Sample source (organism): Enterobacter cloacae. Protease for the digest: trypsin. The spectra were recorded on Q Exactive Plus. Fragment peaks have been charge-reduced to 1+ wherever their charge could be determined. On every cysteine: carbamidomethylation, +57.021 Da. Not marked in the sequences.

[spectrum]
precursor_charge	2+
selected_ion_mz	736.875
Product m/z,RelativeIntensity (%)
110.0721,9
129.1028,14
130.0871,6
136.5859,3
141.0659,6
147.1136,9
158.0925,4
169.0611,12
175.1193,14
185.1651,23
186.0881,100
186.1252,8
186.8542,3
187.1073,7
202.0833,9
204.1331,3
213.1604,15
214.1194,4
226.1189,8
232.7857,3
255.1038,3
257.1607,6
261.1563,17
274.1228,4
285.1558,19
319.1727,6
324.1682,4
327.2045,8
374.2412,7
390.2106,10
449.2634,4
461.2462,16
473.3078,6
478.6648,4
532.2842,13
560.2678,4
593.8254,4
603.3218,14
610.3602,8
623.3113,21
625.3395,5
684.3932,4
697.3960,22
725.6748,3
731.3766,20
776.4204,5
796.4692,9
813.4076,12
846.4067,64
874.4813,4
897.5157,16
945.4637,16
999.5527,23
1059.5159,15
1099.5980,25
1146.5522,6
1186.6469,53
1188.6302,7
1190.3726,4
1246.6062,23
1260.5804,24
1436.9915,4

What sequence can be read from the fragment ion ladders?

Precursor (2+) at m/z 736.875: neutral mass 1471.735 Da.

y-ion series, C-terminus onward, starting at 19.018 (water plus a proton):
y1 175.1193: +156.1015 = R
y3 319.1727: +144.0534 = perhaps G + S (order unknown)
y4 390.2106: +71.0379 = A
y5 461.2462: +71.0356 = A
y6 532.2842: +71.0380 = A
y7 603.3218: +71.0376 = A
y8 731.3766: +128.0548 = Q
y9 846.4067: +115.0301 = D
y11 1059.5159: +213.1092 = perhaps G + R, or N + V (order unknown)
y12 1146.5522: +87.0363 = S
y13 1260.5804: +114.0282 = N
From the last y ion to the intact peptide (MH+): 212.16 = perhaps L/I + V (order unknown)

b ions, from the N-terminus, starting at a proton (1.007):
b2 213.1604: +212.1531 = perhaps L/I + V (order unknown)
b3 327.2045: +114.0441 = N

Reading, N- to C-terminus: [212.1531]NS[213.1092]DQAAAA[144.0534]R (unresolved stretches are given as masses).

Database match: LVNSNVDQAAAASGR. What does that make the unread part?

The gap of 212.1531 is LV, calculated 212.152.
The gap of 213.1092 is NV, calculated 213.111.
The gap of 144.0534 is SG, calculated 144.053.
Its calculated mass is 1471.738 Da, and the precursor gives 1471.735.

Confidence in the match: firm, 99%
Fragment matches: {"y1": 175.1193, "y3": 319.1727, "y4": 390.2106, "y5": 461.2462, "y6": 532.2842, "y7": 603.3218, "y8": 731.3766, "y9": 846.4067, "y11": 1059.5159, "y12": 1146.5522, "y13": 1260.5804, "b2": 213.1604, "b3": 327.2045, "y1-17": 158.0925, "a2": 185.1651, "int(AAA)": 214.1194, "int(AAAA)": 285.1558}